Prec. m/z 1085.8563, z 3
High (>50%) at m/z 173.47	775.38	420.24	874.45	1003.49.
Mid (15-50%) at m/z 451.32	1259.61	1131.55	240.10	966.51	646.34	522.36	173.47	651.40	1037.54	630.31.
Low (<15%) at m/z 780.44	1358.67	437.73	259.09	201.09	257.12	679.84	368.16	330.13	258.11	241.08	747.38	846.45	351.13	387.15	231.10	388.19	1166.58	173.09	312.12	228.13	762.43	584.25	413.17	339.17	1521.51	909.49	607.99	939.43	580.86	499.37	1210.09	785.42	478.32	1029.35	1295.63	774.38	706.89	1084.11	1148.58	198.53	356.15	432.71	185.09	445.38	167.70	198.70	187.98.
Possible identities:
  (itraq8)-DPEEVEQQVAEEATTEEAGEEEAK(itraq8), probability 99%
Share of listed intensity explained: 71%
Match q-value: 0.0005
Protein's organism: Saccharomyces cerevisiae
Precursor neutral mass: 3254.547 Da
Order not shown by the fragments: P2-E3, A10-T15
Peak identities: b4 = 775.38, b1 = 420.24, b5 = 874.45, b6 = 1003.49, y1 = 451.32, b8 = 1259.61, b7 = 1131.55, int. EQ-H2O = 240.10, y6 = 966.51, b3 = 646.34, y2 = 522.36, y3 = 651.40, y7 = 1037.54, y4 = 780.44, b9 = 1358.67, int. EE = 259.09, int. AE = 201.09, int. QQ = 257.12, int. AEE = 330.13, int. EQ = 258.11, int. EE-H2O = 241.08, a4 = 747.38, a5 = 846.45, int. EEAG = 387.15, int. TE = 231.10, y8 = 1166.58, int. AT = 173.09, int. AEE-H2O = 312.12, int. QV = 228.13, y4-H2O = 762.43, int. PEEVE = 584.25, y5 = 909.49, y9 = 1295.63, y8-H2O = 1148.58, int. PEE = 356.15

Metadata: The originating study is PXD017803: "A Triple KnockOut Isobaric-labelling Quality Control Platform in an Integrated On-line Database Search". Taxonomy: Saccharomyces cerevisiae. Digestion of the proteins employed trypsin. Fragmentation by HCD.